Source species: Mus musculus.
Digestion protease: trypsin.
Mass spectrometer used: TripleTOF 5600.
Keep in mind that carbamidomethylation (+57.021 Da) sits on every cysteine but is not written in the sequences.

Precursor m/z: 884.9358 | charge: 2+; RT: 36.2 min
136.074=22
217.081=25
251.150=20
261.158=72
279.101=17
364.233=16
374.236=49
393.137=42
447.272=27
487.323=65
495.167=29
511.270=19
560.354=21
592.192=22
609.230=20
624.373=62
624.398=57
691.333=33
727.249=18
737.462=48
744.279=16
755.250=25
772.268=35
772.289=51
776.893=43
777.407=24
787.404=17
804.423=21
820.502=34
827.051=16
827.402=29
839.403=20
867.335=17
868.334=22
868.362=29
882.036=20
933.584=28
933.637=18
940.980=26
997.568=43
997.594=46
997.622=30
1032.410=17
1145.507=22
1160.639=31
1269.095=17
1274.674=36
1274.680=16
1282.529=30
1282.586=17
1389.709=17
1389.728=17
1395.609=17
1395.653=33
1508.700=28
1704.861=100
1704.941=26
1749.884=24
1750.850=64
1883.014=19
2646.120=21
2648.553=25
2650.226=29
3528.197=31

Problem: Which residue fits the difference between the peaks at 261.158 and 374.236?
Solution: The gap amounts to 113.078; the matching residue is leucine or isoleucine (L/I) at residue mass 113.084.

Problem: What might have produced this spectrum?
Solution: {"TDYDNYIM(ox)IHLINK": "high, 99%"}

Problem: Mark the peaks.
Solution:
mz,ion
261.158,y2
487.323,y4
624.373,y5
374.236,y3
737.462,y6
997.594,y8
776.893,y12^2+
393.137,int. YDN
772.268,b6
820.502,y7-CH4SO
1160.639,y9
1282.529,b10
495.167,b4
1508.700,b12
933.584,y8-CH4SO
755.250,b6-NH3
217.081,b2
592.192,b5-NH3
868.334,b7-NH3
136.074,Imm-Y
511.270,int. IM(ox)IH
1389.728,y11
867.335,b7-H2O
1032.410,b8
1395.609,b11
364.233,int. IHL
1274.680,y10
744.279,a6

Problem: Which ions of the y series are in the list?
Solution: y2, y3, y4, y5, y6, y8, y9, y10, y11 and y12.

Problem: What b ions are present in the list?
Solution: b2, b4, b6, b8, b10, b11 and b12.

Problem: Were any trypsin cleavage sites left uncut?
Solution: None.

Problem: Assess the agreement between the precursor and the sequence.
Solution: Theoretical m/z = 884.9324, thus error = +3.9 ppm.